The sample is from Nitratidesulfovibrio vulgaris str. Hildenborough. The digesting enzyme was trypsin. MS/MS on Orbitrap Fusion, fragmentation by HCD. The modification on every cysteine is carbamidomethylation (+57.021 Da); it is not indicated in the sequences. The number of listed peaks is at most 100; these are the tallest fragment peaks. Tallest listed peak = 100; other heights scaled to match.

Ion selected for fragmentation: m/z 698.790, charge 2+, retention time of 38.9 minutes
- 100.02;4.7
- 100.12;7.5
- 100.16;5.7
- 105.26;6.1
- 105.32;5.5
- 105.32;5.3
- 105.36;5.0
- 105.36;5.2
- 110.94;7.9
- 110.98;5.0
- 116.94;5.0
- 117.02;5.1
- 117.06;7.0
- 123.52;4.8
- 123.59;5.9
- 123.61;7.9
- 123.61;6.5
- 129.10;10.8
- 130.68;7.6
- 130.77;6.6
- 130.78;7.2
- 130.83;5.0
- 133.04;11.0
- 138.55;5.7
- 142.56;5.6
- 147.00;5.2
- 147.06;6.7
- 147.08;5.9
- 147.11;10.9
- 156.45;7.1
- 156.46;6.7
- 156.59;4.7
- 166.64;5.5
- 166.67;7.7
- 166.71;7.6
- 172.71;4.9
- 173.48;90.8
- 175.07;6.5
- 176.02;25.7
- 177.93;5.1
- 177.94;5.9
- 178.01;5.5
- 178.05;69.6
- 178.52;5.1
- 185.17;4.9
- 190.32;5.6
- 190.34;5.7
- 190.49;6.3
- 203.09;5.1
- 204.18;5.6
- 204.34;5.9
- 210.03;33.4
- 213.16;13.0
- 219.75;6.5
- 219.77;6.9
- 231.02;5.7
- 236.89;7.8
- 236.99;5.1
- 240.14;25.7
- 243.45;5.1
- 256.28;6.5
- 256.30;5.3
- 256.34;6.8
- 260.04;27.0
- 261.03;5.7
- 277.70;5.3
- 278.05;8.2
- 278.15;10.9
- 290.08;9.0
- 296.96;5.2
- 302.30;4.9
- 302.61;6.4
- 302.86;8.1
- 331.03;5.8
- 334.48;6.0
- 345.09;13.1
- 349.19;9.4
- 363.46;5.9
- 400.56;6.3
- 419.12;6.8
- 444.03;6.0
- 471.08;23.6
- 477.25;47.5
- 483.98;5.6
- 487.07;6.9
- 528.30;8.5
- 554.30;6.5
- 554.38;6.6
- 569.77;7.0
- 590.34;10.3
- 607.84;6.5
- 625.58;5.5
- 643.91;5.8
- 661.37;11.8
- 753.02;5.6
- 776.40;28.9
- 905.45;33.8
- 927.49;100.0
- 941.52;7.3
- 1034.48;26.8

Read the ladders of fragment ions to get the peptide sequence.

Precursor at m/z 698.790 and 2+, hence neutral mass 1395.565 Da.

y ladder (C-terminus first), start = water + proton (19.018):
y1 147.11: +128.09 = K
y2 278.15: +131.04 = M
y3 349.19: +71.04 = A
y ion 477.25: +128.06 = a gap (could be Q, or A + G, in either order)
y ion 590.34: +113.09 = L/I
y ion 661.37: +71.03 = A
y ion 776.40: +115.03 = D
y ion 905.45: +129.05 = E
y ion 1034.48: +129.03 = E
Between the last y ion and the whole peptide (MH+): 362.09 = a gap that this step does not resolve

The steps fix <362.09>EEDAL<128.06>AMK, where a mass stands for residues that they leave open. Each L may be isoleucine.

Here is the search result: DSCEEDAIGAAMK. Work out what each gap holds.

- DSC[Carbamidomethyl]: calculated 362.090, observed 362.09
- GA: calculated 128.059, observed 128.06
Its calculated mass is 1395.565 Da, and the precursor gives 1395.565.

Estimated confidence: very strong, 99%
Peak identities: 477.25 y5 | 905.45 y9 | 776.40 y8 | 1034.48 y10 | 345.09 b3-H2O | 661.37 y7 | 133.04 immonium C(cam) | 147.11 y1 | 278.15 y2 | 129.10 y1-H2O | 590.34 y6 | 349.19 y3 | 175.07 a2